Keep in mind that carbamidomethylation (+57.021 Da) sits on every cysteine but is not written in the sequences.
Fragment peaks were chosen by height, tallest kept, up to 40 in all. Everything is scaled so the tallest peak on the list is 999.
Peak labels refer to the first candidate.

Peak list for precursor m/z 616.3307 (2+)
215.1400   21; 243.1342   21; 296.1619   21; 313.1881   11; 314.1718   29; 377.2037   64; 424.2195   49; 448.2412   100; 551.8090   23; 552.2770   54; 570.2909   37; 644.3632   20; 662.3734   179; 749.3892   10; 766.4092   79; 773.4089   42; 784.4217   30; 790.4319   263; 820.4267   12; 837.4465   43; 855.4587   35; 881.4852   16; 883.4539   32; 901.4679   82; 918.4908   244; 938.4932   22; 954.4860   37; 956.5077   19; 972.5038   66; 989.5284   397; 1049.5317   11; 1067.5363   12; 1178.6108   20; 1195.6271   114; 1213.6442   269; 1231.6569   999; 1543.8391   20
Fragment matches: 377.2037 y3 +TEK; 448.2412 y4 +A; 662.3734 y5 +K[+86.0368]; 790.4319 y6 +Q; 918.4908 y7 +Q; 989.5284 y8 +A; 551.8090 y9^2 +L; 243.1342 b2 +EL; 314.1718 b3 +A; 570.2909 b5 +QQ; 784.4217 b6 +K[+86.0368]; 855.4587 b7 +A; 956.5077 b8 +T; 644.3632 y5-H2O; 773.4089 y6-NH3; 901.4679 y7-NH3; 972.5038 y8-NH3; 296.1619 b3-H2O; 424.2195 b4-H2O; 552.2770 b5-H2O; 766.4092 b6-H2O; 837.4465 b7-H2O; 938.4932 b8-H2O; 1067.5363 b9-H2O; 215.1400 a2; 1231.6569 precursor; 313.1881 int(LAQ)
First choice: ELAQQK[+86.0368]ATEK
P(correct): 0.90
Mods: hydroxyisobutyrylation on K6 | Precursor mass error: +1.0 ppm | Bond coverage: 8 of 9 | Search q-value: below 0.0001 | Protein's organism: Mus musculus | Measured neutral mass: 1230.647 Da

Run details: The sample comes from Mus musculus. The sample: material: kidney. The digest was prepared with trypsin. Spectra from timsTOF Pro. Fragment m/z values are singly charged equivalents where a charge could be assigned, and as recorded otherwise.